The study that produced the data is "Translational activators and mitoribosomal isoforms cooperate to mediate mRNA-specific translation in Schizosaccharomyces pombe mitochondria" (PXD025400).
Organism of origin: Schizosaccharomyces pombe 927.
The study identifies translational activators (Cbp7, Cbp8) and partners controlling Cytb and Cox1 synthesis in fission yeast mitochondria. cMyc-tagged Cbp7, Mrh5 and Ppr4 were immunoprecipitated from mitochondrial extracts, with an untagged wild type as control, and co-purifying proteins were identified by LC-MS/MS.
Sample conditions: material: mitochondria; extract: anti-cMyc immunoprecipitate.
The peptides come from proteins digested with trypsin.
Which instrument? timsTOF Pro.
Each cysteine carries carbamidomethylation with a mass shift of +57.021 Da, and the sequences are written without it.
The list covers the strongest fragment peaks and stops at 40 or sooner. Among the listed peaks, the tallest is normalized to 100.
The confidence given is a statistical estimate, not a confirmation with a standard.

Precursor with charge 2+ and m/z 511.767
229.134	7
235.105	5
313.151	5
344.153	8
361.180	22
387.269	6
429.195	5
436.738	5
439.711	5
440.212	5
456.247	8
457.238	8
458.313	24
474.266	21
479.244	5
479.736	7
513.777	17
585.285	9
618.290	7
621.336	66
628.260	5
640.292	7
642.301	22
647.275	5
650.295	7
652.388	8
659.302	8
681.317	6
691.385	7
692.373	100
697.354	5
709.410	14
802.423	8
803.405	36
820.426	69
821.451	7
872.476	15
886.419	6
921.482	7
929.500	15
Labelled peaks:
692.373,y6
820.426,y7
621.336,y5
803.405,y7-NH3
361.180,y3
474.266,y4
802.423,y7-H2O
457.238,y4-NH3
344.153,y3-NH3
921.482,y8
313.151,b3-H2O
Peptide matches:
1. TTQAFLGER: 99%
Modified residues: none
Elemental formula: C44H71N13O15
Calculated mass: 1021.5193 Da
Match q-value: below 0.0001
Protein: ATP-dependent permease MDL1, mitochondrial (mdl1, Q9Y7M7)
Observed mass: 1021.519 Da
Residues the ladder does not order: G7-R9